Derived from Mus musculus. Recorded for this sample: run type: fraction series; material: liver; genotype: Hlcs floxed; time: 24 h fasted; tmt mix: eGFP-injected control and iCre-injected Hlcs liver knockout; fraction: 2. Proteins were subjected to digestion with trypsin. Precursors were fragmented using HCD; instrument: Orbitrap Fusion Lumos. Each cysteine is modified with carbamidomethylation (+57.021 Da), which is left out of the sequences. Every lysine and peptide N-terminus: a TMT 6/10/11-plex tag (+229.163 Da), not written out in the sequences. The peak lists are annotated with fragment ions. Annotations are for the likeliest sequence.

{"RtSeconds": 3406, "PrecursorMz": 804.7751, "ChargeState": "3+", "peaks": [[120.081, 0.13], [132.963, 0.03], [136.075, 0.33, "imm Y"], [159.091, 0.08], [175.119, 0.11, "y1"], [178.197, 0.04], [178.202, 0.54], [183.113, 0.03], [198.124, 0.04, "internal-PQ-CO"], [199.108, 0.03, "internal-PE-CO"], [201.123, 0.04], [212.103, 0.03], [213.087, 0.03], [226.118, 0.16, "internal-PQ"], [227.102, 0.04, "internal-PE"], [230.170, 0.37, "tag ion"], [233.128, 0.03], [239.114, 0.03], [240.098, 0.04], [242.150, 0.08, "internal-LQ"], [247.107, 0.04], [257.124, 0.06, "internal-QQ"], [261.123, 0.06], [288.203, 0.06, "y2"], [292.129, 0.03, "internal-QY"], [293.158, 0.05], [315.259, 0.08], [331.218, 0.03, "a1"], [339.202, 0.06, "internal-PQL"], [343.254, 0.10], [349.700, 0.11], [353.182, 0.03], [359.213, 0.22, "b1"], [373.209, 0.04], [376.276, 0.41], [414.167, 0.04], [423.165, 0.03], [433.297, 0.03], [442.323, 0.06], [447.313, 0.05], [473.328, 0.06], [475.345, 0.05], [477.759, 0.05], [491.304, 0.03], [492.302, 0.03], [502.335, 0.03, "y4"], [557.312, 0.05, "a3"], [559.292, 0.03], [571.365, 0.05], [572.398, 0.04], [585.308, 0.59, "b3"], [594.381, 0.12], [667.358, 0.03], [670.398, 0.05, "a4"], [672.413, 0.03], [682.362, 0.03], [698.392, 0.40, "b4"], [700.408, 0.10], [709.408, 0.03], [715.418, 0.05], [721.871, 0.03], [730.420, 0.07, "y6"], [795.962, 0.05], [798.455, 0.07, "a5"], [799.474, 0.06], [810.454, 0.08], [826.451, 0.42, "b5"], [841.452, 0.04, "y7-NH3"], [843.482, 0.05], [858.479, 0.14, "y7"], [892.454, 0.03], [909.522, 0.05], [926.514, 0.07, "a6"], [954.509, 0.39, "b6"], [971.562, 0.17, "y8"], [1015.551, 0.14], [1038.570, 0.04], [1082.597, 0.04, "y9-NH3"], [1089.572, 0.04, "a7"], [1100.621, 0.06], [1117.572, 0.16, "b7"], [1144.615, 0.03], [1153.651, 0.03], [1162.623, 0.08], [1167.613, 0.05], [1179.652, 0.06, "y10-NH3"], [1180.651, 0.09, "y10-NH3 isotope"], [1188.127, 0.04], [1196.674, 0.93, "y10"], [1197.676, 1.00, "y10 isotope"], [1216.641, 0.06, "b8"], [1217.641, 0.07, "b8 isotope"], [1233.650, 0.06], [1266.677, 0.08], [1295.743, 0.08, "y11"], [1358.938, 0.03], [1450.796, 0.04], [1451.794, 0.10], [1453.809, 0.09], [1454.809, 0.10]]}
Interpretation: EPELQQYVPQLQNNTILR, probability 99%
PTMs: only the fixed ones
Monoisotopic mass: 2411.3012 Da
Precursor mass error: +1.0 ppm
Explained intensity: 61%
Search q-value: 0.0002
Taxon: Mus musculus
Order not fixed by the main ion series: P2-E3, P9-Q10, T15-I16